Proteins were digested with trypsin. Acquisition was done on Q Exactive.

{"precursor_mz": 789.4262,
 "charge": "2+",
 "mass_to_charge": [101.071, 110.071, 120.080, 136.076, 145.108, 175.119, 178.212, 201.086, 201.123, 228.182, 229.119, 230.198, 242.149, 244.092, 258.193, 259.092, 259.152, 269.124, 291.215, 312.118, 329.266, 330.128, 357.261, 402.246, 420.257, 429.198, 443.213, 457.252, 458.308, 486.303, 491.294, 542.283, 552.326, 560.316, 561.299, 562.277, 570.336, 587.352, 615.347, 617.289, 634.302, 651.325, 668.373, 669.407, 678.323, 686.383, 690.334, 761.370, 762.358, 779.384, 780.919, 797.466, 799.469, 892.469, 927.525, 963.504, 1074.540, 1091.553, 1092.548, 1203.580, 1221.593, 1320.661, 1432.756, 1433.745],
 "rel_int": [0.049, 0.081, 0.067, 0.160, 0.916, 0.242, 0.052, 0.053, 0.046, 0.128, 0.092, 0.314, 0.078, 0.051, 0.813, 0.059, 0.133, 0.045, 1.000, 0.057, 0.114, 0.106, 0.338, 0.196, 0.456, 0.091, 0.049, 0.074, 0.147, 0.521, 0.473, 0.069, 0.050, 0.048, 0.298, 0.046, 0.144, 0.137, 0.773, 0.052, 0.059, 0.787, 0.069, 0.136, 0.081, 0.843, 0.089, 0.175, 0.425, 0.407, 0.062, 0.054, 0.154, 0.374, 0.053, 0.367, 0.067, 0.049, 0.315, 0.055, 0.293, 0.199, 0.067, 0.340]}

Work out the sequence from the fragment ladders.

Precursor at m/z 789.4262 and 2+, hence neutral mass 1576.838 Da.

Reading the y ions from the C-terminus, with water plus a proton (19.018) as the start:
y1 291.215: +272.197 = K(+144.10)
y2 420.257: +129.042 = E
y3 491.294: +71.037 = A
y4 651.325: +160.031 = C(+57.02)
y5 779.384: +128.059 = Q
y6 892.469: +113.085 = L/I
y7 963.504: +71.035 = A
y8 1092.548: +129.044 = E
y9 1221.593: +129.045 = E
y10 1320.661: +99.068 = V
MH+ - last y ion: 257.18 = L/I with the terminal +144.10

In the b series, reading runs from the N-terminus and begins at a proton (1.007):
b1 258.193: +257.186 = L/I with the terminal +144.10
b2 357.261: +99.068 = V
b3 486.303: +129.042 = E
b4 615.347: +129.044 = E
b5 686.383: +71.036 = A
b6 799.469: +113.086 = L/I
b7 927.525: +128.056 = Q

Record: peptide [+144.1021]-LVEEAIQC[+57.0215]AEK[+144.1021], matched; mass 1576.837 Da, calculated. The masses do not tell L from I, so that choice is not read from the ladders.

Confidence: 0.99
What each peak is:
mz,ion
291.215,y1
145.108,cleaved tag
686.383,b5
258.193,b1
651.325,y4
615.347,b4
486.303,b3
491.294,y3
420.257,y2
762.358,y5-NH3
779.384,y5
892.469,y6
963.504,y7
357.261,b2
1092.548,y8
230.198,a1
1221.593,y9
1320.661,y10
402.246,y2-H2O
761.370,y5-H2O
799.469,b6
458.308,a3
587.352,a4
329.266,a2
330.128,EEA internal
229.119,VE internal
429.198,VEEA internal
242.149,IQ internal
668.373,b5-H2O
1074.540,y8-H2O
780.919,p-NH3++
259.092,EE internal
634.302,y4-NH3
312.118,EEA-H2O internal
1203.580,y9-H2O
927.525,b7
201.086,EA internal
101.071,imm. Q
443.213,EEAI internal
201.123,VE-CO internal